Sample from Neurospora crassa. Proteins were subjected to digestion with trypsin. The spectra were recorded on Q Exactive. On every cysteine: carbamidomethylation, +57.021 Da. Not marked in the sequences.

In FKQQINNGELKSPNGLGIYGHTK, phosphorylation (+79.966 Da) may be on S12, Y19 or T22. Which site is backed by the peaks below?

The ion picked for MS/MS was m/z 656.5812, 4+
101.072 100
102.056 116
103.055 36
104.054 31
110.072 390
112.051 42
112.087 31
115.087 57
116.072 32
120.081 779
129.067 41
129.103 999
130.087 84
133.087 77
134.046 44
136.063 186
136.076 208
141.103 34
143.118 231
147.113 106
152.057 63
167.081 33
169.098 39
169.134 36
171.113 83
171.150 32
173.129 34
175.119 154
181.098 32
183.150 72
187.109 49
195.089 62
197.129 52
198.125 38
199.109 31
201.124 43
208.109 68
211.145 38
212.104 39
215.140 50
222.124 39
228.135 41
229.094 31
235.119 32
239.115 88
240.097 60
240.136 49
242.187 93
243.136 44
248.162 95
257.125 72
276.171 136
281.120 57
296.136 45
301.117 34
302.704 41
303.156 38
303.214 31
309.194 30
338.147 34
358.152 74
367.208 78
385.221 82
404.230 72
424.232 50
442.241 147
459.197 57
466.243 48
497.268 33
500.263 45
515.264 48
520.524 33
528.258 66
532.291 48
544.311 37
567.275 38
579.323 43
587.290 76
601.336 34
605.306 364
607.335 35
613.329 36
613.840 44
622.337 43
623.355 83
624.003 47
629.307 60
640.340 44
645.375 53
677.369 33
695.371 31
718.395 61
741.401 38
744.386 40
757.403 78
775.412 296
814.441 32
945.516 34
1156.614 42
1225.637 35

The answer is S12, corresponding to FKQQINNGELKS(ph)PNGLGIYGHTK. The assignment to S12 agrees with y5 at 605.306, y6 at 718.395 and y7 at 775.412, while the assignment to Y19 does not. Supporting ion data: y4 at 442.241, y5 at 605.306 and y7 at 775.412. Fit: S12, not T22.

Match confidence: 0.99
Assigned peaks:
147.113,y1
248.162,y2
385.221,y3
442.241,y4
605.306,y5
303.156,y5++
718.395,y6
240.136,y6+++
775.412,y7
945.516,y9
1156.614,y11
276.171,b2
404.230,b3
532.291,b4
645.375,b5
129.103,y1-H2O
130.087,y1-NH3
116.072,y2-NH3++
367.208,y3-H2O
424.232,y4-H2O
587.290,y5-H2O
757.403,y7-H2O
1225.637,y12-H3PO4
613.329,y12-H3PO4++
677.369,y13-H3PO4++
515.264,b4-NH3
741.401,b6-H2O
143.118,int. GL-CO
171.113,int. GL
195.089,int. GH
212.104,int. PN
215.140,int. EL-CO
228.135,int. IN
229.094,int. NN
239.115,int. HT
242.187,int. LK
243.136,int. EL
257.125,int. QQ
296.136,int. GHT
301.117,int. NGE
358.152,int. YGH
459.197,int. YGHT
101.072,imm Q
102.056,imm E
110.072,imm H
120.081,imm F
136.076,imm Y